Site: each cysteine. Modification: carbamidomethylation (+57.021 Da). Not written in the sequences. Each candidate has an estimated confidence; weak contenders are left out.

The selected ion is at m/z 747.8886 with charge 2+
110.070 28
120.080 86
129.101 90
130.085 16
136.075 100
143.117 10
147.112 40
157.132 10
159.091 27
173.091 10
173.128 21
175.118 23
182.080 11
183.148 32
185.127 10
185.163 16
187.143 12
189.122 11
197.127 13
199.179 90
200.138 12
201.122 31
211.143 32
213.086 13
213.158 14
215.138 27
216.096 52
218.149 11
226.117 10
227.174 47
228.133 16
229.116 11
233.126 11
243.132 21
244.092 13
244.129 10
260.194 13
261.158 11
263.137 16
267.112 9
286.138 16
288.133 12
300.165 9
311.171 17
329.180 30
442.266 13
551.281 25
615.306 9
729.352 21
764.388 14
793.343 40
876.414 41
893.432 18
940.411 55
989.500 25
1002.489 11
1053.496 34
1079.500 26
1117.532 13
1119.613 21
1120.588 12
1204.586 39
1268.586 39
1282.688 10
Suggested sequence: LISQLFGDREM[Oxidation]VA (60%) or something else (40%)
Measured neutral mass: 1493.763 Da
Fragment matches: 189.12 -> y2, 793.34 -> y7, 940.41 -> y8, 1053.50 -> y9, 1268.59 -> y11, 227.17 -> b2, 442.27 -> b4, 729.35 -> y7-CH4SO, 876.41 -> y8-CH4SO, 989.50 -> y9-CH4SO, 1204.59 -> y11-CH4SO, 199.18 -> a2, 311.17 -> internal ISQ-H2O, 329.18 -> internal ISQ, 120.08 -> F immonium

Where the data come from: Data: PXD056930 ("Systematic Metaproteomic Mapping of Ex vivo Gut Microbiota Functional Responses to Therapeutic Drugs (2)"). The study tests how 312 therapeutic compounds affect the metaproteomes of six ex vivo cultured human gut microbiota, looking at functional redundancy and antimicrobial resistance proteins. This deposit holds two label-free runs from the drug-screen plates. Sample conditions: organism: human gut metagenome; material: feces (ex vivo cultured gut microbiota). The protease here was trypsin. Spectra from Orbitrap Exploris 480, fragmentation method HCD.